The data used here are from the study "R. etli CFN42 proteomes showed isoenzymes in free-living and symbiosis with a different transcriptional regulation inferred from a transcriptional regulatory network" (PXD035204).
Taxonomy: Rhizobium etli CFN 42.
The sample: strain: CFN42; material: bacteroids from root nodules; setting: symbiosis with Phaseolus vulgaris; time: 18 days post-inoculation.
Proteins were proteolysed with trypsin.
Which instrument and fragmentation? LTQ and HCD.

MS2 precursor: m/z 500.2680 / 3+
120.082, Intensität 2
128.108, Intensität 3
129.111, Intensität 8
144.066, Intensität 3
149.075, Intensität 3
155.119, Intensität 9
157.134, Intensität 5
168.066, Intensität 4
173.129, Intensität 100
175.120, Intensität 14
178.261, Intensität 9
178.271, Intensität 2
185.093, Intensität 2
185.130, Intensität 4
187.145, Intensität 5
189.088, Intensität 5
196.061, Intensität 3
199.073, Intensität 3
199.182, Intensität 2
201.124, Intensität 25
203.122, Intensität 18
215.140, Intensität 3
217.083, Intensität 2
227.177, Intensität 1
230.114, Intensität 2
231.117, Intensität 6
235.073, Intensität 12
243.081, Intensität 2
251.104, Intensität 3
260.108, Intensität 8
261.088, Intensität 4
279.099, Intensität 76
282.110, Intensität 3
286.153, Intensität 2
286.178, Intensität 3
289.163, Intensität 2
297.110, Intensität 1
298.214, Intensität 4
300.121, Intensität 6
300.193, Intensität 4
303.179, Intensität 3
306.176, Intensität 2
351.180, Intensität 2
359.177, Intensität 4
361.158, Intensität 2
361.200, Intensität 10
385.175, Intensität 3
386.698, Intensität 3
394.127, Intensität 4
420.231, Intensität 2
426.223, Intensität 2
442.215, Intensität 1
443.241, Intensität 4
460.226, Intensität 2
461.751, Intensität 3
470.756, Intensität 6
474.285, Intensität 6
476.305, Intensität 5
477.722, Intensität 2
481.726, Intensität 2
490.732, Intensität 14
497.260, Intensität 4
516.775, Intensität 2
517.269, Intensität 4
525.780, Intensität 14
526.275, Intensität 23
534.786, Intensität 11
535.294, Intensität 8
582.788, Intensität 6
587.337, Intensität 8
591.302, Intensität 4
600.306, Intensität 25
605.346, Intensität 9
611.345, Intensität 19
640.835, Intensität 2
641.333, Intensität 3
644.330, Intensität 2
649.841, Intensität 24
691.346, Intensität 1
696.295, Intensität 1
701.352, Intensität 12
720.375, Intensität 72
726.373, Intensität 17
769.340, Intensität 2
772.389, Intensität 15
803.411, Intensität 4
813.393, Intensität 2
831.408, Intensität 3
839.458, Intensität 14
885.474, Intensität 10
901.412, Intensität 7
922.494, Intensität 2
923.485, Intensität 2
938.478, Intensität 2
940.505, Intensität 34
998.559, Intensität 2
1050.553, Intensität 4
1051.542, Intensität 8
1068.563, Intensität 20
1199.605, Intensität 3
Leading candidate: SIVMQTLDHLWR (confidence 99%)
Modifications: none | Theoretical neutral mass: 1497.7762 Da | Precursor mass error: +4.0 ppm | Cleavages seen: 10 of 11 | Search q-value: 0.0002 | From protein: Protein translocase subunit SecA (secA, Q2K3R7) | Taxon: Rhizobium etli
Explained peaks: y1 175.120; y2 361.200; y3 474.285; y4 611.345; y4^2 306.176; y5 726.373; y6 839.458; y6^2 420.231; y7 940.505; y7^2 470.756; y8 1068.563; y8^2 534.786; y9 1199.605; y9^2 600.306; y10^2 649.841; b2 201.124; b3 300.193; y7-H2O 922.494; y7-NH3 923.485; y7-H2O^2 461.751; y8-H2O 1050.553; y8-NH3 1051.542; y8-H2O^2 525.780; y8-NH3^2 526.275; y9-H2O^2 591.302; y10-H2O^2 640.835; y10-NH3^2 641.333; a2 173.129; internal TL-CO 187.145; internal VM-CO 203.122; internal TL 215.140; internal QT 230.114; internal VM 231.117; internal MQ 260.108; internal VMQ 359.177; internal MQT 361.158; internal VMQT 460.226